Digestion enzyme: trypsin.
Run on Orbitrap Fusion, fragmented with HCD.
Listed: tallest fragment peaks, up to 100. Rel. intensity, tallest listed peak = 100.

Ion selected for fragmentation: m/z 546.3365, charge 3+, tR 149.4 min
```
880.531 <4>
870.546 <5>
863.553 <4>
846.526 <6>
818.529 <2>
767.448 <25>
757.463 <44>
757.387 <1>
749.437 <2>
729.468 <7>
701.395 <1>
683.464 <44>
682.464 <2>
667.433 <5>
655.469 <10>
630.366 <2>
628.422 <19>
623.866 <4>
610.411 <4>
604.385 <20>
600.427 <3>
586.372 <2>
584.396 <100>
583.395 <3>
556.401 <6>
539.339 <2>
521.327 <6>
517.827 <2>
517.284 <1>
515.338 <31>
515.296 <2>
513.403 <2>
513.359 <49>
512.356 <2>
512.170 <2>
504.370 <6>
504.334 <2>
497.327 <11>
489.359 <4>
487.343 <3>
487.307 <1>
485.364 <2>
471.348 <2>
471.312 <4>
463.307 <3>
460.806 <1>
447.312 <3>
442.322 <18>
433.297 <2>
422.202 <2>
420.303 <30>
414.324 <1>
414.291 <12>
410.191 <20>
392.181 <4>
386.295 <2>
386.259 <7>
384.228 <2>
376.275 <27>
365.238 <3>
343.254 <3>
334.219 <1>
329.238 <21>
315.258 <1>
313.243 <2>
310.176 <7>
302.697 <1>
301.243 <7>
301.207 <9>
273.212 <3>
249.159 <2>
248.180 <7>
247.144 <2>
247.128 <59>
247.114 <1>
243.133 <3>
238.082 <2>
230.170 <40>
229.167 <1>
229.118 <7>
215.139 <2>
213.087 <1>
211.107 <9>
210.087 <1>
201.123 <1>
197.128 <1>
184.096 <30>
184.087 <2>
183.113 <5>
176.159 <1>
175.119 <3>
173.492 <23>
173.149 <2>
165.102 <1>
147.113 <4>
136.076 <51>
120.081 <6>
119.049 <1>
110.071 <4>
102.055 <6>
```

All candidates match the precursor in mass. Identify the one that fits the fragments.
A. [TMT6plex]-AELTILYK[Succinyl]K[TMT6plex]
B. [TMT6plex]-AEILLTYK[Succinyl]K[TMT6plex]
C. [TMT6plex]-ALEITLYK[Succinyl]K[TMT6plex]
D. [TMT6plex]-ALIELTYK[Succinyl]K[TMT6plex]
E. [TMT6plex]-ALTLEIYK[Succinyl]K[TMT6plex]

Result: E, [TMT6plex]-ALTLEIYK[Succinyl]K[TMT6plex].

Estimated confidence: 0.90
Labelled peaks: imm(E) at 102.055, imm(Y) at 136.076, whole tag at 230.170, a1 at 273.212, b1 at 301.207, y2++ at 302.697, y1 at 376.275, y3++ at 384.228, a2 at 386.295, b2 at 414.291, a3 at 487.343, b3-H2O at 497.327, b3 at 515.338, y2-H2O at 586.372, a4 at 600.427, y2 at 604.385, b4-H2O at 610.411, b4 at 628.422, a5 at 729.468, y3-H2O at 749.437, b5 at 757.463, y3 at 767.448, b6 at 870.546, y4 at 880.531